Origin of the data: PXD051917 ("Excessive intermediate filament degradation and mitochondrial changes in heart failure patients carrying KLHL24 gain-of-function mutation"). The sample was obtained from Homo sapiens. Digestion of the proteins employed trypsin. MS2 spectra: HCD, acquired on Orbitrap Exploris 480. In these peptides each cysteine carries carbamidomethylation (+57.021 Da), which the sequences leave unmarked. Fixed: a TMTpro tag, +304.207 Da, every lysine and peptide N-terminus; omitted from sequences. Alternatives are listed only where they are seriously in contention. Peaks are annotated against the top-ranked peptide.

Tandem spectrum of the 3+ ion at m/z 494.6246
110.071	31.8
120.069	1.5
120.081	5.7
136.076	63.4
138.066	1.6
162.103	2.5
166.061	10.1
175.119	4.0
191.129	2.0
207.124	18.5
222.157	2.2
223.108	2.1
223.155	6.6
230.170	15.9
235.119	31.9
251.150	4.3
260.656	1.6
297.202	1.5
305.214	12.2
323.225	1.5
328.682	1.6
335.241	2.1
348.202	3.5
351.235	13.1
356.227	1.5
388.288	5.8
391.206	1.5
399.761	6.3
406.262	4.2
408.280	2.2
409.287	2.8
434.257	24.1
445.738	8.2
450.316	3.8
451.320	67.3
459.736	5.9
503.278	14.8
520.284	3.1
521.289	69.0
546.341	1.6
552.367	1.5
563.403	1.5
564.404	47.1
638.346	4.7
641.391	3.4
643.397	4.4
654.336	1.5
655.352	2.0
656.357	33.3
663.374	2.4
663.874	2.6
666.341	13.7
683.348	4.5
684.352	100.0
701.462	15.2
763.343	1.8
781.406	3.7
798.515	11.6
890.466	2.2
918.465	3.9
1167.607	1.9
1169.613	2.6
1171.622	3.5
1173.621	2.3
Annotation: Imm-H 110.071, Imm-Y 136.076, internal PH-CO 207.124, internal HI-CO 223.155, internal PH 235.119, internal HI 251.150, whole tag 305.214, internal PHI 348.202, y3(2+) 351.235, y4(2+) 399.761, a1 406.262, b1 434.257, y1 451.320, b5(2+) 459.736, b2-H2O 503.278, b2 521.289, y2 564.404, a3 656.357, b3-H2O 666.341, b3 684.352, y3 701.462, b4 781.406, y4 798.515, a5 890.466, b5 918.465
Peptide matches:
- ESYPHIK | firm, 99%
Mods: only the fixed ones
Precursor mass error: -1.0 ppm
Intensity explained: 83%
From protein: Perilipin-3 (PLIN3, O60664)
Species: Homo sapiens
Precursor neutral mass: 1480.852 Da